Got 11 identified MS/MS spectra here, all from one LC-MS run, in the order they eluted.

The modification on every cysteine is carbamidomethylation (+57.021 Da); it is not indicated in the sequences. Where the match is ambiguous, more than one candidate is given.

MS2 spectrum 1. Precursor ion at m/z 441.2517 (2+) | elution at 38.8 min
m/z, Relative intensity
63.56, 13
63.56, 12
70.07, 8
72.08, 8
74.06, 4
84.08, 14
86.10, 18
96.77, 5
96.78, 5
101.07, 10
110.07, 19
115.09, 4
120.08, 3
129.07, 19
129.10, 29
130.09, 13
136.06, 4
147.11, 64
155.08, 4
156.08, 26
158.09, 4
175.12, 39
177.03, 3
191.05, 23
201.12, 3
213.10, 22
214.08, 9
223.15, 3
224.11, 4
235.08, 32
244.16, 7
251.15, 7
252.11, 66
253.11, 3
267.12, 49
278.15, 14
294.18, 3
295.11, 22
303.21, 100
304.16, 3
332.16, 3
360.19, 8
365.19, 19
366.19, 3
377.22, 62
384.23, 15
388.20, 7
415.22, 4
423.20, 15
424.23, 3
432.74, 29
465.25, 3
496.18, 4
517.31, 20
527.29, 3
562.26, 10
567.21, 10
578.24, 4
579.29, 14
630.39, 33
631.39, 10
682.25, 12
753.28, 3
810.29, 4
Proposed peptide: NHIVDKR
How sure: almost certain
Error: +1.1 ppm | Share of listed intensity explained: 46% | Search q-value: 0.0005
Annotated peaks: 175.12 -> y1; 303.21 -> y2; 517.31 -> y4; 630.39 -> y5; 384.23 -> y6 2+; 252.11 -> b2; 365.19 -> b3; 579.29 -> b5; 158.09 -> y1-NH3; 235.08 -> b2-NH3; 562.26 -> b5-NH3; 224.11 -> a2; 432.74 -> precursor-NH3 2+; 223.15 -> int HI-CO; 251.15 -> int HI; 465.25 -> int HIVD; 72.08 -> immonium V; 84.08 -> immonium K-NH3; 86.10 -> immonium L/I; 110.07 -> immonium H

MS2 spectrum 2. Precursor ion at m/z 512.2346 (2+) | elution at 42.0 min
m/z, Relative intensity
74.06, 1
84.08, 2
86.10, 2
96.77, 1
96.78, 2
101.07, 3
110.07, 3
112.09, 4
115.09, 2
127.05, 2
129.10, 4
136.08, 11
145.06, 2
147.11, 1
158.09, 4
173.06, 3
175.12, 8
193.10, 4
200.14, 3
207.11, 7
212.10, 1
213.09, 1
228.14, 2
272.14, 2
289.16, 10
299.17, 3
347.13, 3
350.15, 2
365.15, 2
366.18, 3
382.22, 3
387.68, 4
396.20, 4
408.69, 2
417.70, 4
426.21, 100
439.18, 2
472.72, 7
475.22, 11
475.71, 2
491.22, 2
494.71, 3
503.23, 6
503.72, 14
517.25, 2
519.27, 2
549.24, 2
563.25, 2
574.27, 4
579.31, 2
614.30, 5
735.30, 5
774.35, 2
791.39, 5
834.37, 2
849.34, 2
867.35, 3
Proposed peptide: GDGYRGEGGR
How sure: highly likely
Error: +1.6 ppm | Share of listed intensity explained: 65% | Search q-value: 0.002
Annotated peaks: 175.12 -> y1; 289.16 -> y3; 475.22 -> y5; 426.21 -> y8 2+; 173.06 -> b2; 549.24 -> b5; 735.30 -> b7; 849.34 -> b9; 158.09 -> y1-NH3; 272.14 -> y3-NH3; 614.30 -> y6-NH3; 417.70 -> y8-NH3 2+; 145.06 -> a2; 503.23 -> precursor-H2O 2+; 503.72 -> precursor-NH3 2+; 112.09 -> immonium R-NH3; 136.08 -> immonium Y

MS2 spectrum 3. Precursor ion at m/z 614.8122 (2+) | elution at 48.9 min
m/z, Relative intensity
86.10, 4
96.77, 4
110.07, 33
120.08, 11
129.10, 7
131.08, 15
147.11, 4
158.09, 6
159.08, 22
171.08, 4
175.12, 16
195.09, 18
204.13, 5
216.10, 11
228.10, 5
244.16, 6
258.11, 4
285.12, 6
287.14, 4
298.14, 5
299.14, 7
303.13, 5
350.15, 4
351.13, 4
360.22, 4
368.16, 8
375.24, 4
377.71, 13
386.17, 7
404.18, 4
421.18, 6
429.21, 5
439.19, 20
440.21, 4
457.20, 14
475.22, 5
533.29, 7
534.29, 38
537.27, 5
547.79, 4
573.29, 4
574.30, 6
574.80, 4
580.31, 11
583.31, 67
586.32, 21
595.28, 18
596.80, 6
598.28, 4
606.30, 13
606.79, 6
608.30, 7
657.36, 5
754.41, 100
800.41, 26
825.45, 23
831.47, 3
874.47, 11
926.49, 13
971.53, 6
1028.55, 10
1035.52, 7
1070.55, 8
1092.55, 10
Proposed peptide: SAGSTAPAPEAAAK
How sure: almost certain
Error: +0.3 ppm | Share of listed intensity explained: 42% | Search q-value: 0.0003
Annotated peaks: 147.11 -> y1; 360.22 -> y4; 586.32 -> y6; 657.36 -> y7; 754.41 -> y8; 377.71 -> y8 2+; 825.45 -> y9; 926.49 -> y10; 1070.55 -> y12; 159.08 -> b2; 216.10 -> b3; 303.13 -> b4; 404.18 -> b5; 475.22 -> b6; 129.10 -> y1-H2O; 285.12 -> b4-H2O; 386.17 -> b5-H2O; 457.20 -> b6-H2O; 131.08 -> a2; 606.30 -> precursor-NH3 2+; 298.14 -> int APE; 537.27 -> int PAPEAA

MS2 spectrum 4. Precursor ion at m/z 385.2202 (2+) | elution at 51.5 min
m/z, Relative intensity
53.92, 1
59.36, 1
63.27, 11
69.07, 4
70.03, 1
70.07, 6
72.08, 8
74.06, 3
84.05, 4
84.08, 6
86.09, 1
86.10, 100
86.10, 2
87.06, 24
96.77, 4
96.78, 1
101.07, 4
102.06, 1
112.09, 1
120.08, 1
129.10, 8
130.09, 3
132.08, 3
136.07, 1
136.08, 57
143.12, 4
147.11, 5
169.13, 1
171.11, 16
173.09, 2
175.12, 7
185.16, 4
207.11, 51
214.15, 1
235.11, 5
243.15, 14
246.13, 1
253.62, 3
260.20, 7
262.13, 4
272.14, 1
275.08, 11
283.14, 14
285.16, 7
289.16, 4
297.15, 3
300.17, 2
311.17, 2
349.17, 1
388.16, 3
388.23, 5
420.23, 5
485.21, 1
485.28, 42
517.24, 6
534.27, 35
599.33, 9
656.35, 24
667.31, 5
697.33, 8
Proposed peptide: IGNPVNR
How sure: almost certain
Error: +2.1 ppm | Share of listed intensity explained: 48% | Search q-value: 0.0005
Annotated peaks: 175.12 -> y1; 289.16 -> y2; 388.23 -> y3; 485.28 -> y4; 243.15 -> y4 2+; 599.33 -> y5; 300.17 -> y5 2+; 656.35 -> y6; 171.11 -> b2; 285.16 -> b3; 272.14 -> y2-NH3; 143.12 -> a2; 311.17 -> int NPV; 70.07 -> immonium P; 72.08 -> immonium V; 86.10 -> immonium L/I; 87.06 -> immonium N; 112.09 -> immonium R-NH3

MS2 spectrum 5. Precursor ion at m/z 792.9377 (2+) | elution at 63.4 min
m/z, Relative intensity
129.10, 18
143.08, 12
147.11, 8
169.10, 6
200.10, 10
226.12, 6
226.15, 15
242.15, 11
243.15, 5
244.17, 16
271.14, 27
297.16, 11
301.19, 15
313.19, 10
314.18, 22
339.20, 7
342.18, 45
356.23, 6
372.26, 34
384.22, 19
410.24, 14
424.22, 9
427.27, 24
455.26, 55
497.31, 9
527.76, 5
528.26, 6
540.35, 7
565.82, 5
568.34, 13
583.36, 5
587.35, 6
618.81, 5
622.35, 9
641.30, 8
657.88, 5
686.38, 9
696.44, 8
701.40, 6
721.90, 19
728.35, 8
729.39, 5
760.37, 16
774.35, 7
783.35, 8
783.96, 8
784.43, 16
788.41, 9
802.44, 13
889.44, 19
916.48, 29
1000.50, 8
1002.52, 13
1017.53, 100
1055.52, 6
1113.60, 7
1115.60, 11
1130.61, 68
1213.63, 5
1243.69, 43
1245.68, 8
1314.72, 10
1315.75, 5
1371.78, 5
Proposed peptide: AAAGALITNTNSQPKK
How sure: highly likely
Error: -1.4 ppm | Share of listed intensity explained: 72% | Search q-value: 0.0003
Annotated peaks: 147.11 -> y1; 372.26 -> y3; 587.35 -> y5; 701.40 -> y6; 802.44 -> y7; 916.48 -> y8; 1017.53 -> y9; 1130.61 -> y10; 565.82 -> y10 2+; 1243.69 -> y11; 622.35 -> y11 2+; 1314.72 -> y12; 657.88 -> y12 2+; 1371.78 -> y13; 686.38 -> y13 2+; 721.90 -> y14 2+; 143.08 -> b2; 271.14 -> b4; 342.18 -> b5; 455.26 -> b6; 568.34 -> b7; 1213.63 -> b13; 129.10 -> y1-H2O; 1000.50 -> y9-NH3; 1113.60 -> y10-NH3; 243.15 -> a4; 314.18 -> a5; 427.27 -> a6; 540.35 -> a7; 784.43 -> precursor-NH3 2+; 200.10 -> int AAG; 226.12 -> int QP; 226.15 -> int PK; 242.15 -> int GAL; 313.19 -> int AGAL

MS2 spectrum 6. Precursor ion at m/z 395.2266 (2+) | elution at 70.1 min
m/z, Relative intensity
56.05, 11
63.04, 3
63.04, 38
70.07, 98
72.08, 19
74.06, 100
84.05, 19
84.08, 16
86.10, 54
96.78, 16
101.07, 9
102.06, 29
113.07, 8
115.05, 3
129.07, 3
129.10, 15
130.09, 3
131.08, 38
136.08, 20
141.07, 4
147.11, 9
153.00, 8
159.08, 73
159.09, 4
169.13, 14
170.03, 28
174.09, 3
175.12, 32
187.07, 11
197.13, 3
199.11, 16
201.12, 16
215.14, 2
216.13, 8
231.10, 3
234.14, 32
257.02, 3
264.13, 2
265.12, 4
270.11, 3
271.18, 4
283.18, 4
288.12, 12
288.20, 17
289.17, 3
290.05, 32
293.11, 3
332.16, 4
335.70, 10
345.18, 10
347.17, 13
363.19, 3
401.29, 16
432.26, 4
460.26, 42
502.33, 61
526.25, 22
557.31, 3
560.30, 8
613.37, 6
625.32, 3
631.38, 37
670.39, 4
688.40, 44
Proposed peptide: TGETLLR
How sure: almost certain
Error: -0.7 ppm | Share of listed intensity explained: 51% | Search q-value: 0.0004
Annotated peaks: 175.12 -> y1; 288.20 -> y2; 401.29 -> y3; 502.33 -> y4; 631.38 -> y5; 688.40 -> y6; 159.08 -> b2; 288.12 -> b3; 271.18 -> y2-NH3; 613.37 -> y5-H2O; 670.39 -> y6-H2O; 335.70 -> y6-H2O 2+; 141.07 -> b2-H2O; 270.11 -> b3-H2O; 74.06 -> a1; 131.08 -> a2; 187.07 -> int GE; 197.13 -> int TL-H2O; 215.14 -> int TL; 231.10 -> int ET; 84.05 -> immonium E-H2O; 86.10 -> immonium L/I; 102.06 -> immonium E
Likely interfering peptide: KAM(+15.99)LPVYESK, charge 3, m/z 394.55; its peaks: 147.11 -> y1; 234.14 -> y2; 347.17 -> b3; 363.19 -> y3; 460.26 -> b4; 526.25 -> y4; 557.31 -> b5; 625.32 -> y5

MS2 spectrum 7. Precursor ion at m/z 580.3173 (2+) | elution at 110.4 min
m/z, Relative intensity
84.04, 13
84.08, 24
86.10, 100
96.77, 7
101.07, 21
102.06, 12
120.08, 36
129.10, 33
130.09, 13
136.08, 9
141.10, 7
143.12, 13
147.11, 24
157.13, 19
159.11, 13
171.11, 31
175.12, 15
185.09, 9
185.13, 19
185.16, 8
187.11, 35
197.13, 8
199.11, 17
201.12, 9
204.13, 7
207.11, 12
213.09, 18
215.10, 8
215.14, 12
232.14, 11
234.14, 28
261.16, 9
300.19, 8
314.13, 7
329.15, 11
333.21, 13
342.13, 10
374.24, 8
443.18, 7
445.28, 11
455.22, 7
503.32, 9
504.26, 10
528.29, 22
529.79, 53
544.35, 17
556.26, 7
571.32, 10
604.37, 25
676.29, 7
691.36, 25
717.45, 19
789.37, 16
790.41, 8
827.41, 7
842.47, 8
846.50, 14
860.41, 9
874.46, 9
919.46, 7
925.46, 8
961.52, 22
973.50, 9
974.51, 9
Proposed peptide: TPDELTAVVSK
How sure: highly likely
Error: +5.9 ppm | Share of listed intensity explained: 58% | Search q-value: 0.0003
Annotated peaks: 147.11 -> y1; 234.14 -> y2; 333.21 -> y3; 503.32 -> y5; 604.37 -> y6; 717.45 -> y7; 846.50 -> y8; 961.52 -> y9; 529.79 -> y10 2+; 199.11 -> b2; 314.13 -> b3; 443.18 -> b4; 556.26 -> b5; 827.41 -> b8; 129.10 -> y1-H2O; 130.09 -> y1-NH3; 171.11 -> a2; 159.11 -> int VS-CO; 185.09 -> int PD-CO; 187.11 -> int VS; 197.13 -> int LT-H2O; 213.09 -> int PD; 215.14 -> int LT; 342.13 -> int PDE; 455.22 -> int PDEL; 84.04 -> immonium E-H2O; 84.08 -> immonium K-NH3; 86.10 -> immonium L/I; 102.06 -> immonium E

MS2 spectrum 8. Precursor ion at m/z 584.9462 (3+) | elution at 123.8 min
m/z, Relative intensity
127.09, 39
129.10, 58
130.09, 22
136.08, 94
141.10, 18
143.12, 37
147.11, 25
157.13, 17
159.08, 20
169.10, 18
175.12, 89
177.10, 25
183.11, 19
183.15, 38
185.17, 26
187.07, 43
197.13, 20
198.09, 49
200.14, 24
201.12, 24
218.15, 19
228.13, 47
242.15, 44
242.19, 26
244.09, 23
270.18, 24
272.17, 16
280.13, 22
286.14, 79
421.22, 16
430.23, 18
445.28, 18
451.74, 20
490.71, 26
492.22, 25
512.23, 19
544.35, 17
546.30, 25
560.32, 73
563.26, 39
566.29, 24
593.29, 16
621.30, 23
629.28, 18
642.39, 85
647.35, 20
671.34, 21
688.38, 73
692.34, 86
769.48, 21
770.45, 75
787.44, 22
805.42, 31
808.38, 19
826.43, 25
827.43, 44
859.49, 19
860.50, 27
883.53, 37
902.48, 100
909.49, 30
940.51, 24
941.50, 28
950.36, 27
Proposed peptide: YTQDNQTPIAEMSVR
How sure: highly likely
Error: +1.1 ppm | Share of listed intensity explained: 21% | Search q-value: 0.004
Annotated peaks: 175.12 -> y1; 621.30 -> y5; 692.34 -> y6; 805.42 -> y7; 902.48 -> y8; 451.74 -> y8 2+; 566.29 -> y10 2+; 136.08 -> immonium Y

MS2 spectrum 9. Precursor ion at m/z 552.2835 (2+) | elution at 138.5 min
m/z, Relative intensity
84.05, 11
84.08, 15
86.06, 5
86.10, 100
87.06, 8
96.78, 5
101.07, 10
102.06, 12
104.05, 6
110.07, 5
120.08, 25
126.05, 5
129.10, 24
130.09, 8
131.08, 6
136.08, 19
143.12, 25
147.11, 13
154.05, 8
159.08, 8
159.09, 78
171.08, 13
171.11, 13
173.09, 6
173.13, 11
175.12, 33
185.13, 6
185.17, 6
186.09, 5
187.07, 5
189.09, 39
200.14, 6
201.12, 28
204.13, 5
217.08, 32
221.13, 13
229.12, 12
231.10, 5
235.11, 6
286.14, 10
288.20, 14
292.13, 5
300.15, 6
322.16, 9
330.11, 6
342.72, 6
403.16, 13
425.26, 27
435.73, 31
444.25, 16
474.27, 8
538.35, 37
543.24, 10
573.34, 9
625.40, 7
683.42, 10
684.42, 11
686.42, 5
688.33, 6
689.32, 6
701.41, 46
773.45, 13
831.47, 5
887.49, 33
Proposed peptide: SEWYLHLR
How sure: almost certain
Error: -3.2 ppm | Share of listed intensity explained: 55% | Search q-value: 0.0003
Annotated peaks: 175.12 -> y1; 288.20 -> y2; 425.26 -> y3; 538.35 -> y4; 701.41 -> y5; 887.49 -> y6; 444.25 -> y6 2+; 217.08 -> b2; 403.16 -> b3; 435.73 -> y6-NH3 2+; 189.09 -> a2; 84.05 -> immonium E-H2O; 86.10 -> immonium L/I; 102.06 -> immonium E; 110.07 -> immonium H; 136.08 -> immonium Y; 159.09 -> immonium W

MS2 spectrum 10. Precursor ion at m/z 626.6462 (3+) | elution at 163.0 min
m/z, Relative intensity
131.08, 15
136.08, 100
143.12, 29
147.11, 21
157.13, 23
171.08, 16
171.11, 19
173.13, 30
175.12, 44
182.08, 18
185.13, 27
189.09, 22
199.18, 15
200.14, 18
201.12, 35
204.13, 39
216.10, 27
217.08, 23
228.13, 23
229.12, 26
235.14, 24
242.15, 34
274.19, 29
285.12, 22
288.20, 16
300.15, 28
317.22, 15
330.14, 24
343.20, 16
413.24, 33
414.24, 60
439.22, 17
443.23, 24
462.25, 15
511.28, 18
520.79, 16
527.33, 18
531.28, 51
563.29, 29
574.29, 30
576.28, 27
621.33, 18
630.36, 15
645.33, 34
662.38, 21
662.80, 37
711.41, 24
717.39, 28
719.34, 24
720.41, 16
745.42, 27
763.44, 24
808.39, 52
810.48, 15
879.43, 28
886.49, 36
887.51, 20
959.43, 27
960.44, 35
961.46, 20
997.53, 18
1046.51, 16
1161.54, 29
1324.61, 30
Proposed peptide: VDELSDVQLAYAANDVR
How sure: highly likely
Error: +0.1 ppm | Share of listed intensity explained: 20% | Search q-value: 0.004
Annotated peaks: 175.12 -> y1; 274.19 -> y2; 574.29 -> y5; 645.33 -> y6; 808.39 -> y7; 879.43 -> y8; 439.22 -> b4-H2O; 136.08 -> immonium Y

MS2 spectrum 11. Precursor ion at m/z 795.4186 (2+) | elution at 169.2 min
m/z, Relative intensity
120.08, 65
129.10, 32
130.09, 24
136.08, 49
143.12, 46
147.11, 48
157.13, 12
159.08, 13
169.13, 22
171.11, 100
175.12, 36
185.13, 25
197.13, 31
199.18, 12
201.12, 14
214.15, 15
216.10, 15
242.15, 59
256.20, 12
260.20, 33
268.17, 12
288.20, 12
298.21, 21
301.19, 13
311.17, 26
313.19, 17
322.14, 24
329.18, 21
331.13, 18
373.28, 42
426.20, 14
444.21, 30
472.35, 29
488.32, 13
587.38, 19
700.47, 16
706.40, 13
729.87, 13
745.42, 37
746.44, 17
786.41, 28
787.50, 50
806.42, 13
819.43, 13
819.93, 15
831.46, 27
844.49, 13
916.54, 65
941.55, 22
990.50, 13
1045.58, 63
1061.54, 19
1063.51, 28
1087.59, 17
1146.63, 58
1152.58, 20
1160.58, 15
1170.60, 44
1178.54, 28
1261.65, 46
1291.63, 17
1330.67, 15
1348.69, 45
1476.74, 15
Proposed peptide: LGASDTEESLDVLIK
How sure: almost certain
Error: +1.9 ppm | Share of listed intensity explained: 54% | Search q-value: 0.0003
Annotated peaks: 147.11 -> y1; 260.20 -> y2; 373.28 -> y3; 472.35 -> y4; 700.47 -> y6; 916.54 -> y8; 1045.58 -> y9; 1146.63 -> y10; 1261.65 -> y11; 1348.69 -> y12; 1476.74 -> y14; 171.11 -> b2; 242.15 -> b3; 329.18 -> b4; 444.21 -> b5; 129.10 -> y1-H2O; 130.09 -> y1-NH3; 1330.67 -> y12-H2O; 729.87 -> y14-H2O 2+; 311.17 -> b4-H2O; 426.20 -> b5-H2O; 143.12 -> a2; 214.15 -> a3; 301.19 -> a4; 786.41 -> precursor-H2O 2+; 159.08 -> int AS; 201.12 -> int SL; 216.10 -> int GAS; 331.13 -> int GASD

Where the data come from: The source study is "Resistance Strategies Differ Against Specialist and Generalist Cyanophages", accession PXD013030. Enzyme used for proteolysis: trypsin. Precursors were fragmented using HCD; instrument: Q Exactive.